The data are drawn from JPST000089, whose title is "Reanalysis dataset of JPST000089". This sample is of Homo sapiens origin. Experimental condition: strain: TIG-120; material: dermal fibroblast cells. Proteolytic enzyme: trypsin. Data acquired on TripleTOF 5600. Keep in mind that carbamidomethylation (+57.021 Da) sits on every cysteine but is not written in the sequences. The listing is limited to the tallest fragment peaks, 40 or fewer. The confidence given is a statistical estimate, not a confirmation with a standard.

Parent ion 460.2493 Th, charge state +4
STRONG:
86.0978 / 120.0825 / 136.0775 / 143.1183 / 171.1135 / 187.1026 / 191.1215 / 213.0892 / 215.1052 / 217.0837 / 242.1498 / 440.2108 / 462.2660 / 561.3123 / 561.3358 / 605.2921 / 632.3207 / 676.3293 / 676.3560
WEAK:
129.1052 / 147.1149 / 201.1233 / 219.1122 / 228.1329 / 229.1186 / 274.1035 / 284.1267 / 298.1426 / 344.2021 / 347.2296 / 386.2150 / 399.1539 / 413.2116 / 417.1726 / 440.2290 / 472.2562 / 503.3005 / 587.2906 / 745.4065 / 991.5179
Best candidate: VQANLGAPDINIEGLDAK, probability 0.90
Molecular formula: C79H132N22O28
Precursor mass error: +5.4 ppm
Share of listed intensity explained: 13%
Cleavages seen: 4 of 17
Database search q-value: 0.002
From protein: Neuroblast differentiation-associated protein AHNAK (AHNAK, Q09666)
Measured neutral mass: 1836.968 Da
Order not fixed by the main ion series: V1-Q2, A3-N4, L5-N11, E13-K18
Fragment ions: 632.32 -> y6+; 745.41 -> y7+ +I; 228.13 -> b2+ +VQ; 413.21 -> b4+ +AN; 201.12 -> y2-NH3+; 86.10 -> imm L/I